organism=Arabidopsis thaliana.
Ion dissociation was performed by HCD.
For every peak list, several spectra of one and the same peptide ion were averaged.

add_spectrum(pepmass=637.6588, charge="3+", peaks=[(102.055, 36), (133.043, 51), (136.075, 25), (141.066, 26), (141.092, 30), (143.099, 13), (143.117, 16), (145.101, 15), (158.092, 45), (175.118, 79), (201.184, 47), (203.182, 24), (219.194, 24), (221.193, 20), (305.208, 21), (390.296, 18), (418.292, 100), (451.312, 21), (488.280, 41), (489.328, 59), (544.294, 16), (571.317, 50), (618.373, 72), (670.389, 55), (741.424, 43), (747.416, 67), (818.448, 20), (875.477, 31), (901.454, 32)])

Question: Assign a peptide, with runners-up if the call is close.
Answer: [iTRAQ8plex]-IAEEAGAC[Carbamidomethyl]AVM[Oxidation]ALER
Probability: 0.99

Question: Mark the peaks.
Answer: 102.055 imm. E, 133.043 imm. C(cam), 158.092 y_1-NH3, 175.118 y_1, 305.208 cleaved tag, 390.296 a_1, 418.292 b_1, 488.280 y_4, 489.328 b_2, 571.317 y_5-CH4SO, 618.373 b_3, 670.389 y_6-CH4SO, 741.424 y_7-CH4SO, 747.416 b_4, 818.448 b_5, 875.477 b_6, 901.454 y_8-CH4SO

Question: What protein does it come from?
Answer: Pyridoxal 5'-phosphate synthase subunit PDX1.1 (PDX11, O80448), residues 50 to 64; number of other genes with the same peptide: 2.

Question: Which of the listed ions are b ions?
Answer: b1, b2, b3, b4, b5 and b6.